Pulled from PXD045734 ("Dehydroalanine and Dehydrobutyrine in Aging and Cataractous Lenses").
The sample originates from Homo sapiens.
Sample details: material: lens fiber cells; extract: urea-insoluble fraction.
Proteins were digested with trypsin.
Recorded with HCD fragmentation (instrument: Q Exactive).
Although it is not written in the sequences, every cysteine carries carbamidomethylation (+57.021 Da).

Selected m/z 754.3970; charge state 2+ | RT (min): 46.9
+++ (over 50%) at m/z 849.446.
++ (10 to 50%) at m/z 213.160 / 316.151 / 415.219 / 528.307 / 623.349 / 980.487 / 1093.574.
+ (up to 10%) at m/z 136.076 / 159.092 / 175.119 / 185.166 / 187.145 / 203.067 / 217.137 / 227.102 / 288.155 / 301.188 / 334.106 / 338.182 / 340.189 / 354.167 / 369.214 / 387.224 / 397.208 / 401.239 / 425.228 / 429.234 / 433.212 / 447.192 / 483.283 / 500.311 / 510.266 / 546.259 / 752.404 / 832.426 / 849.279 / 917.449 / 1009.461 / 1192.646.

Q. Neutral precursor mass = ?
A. By the relation M = (m/z − 1.00728) × 2, M is 1506.779 Da.

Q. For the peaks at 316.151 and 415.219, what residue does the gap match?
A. Spacing 99.068 -> valine (V), residue mass 99.068.

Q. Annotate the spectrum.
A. 175.12 -> y1+, 185.17 -> IV-CO internal, 203.07 -> b2+, 213.16 -> IV internal, 227.10 -> PE internal, 288.16 -> a3+, 316.15 -> b3+, 340.19 -> PEL internal, 387.22 -> a4+, 397.21 -> b4-H2O+, 415.22 -> b4+, 425.23 -> y7++, 500.31 -> a5+, 510.27 -> y4+, 528.31 -> b5+, 623.35 -> y5+, 832.43 -> y7-NH3+, 849.45 -> y7+, 980.49 -> y8+, 1093.57 -> y9+, 1192.65 -> y10+

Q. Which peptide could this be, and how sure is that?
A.
1. SDIVLMPELSTFR (prob. 0.99)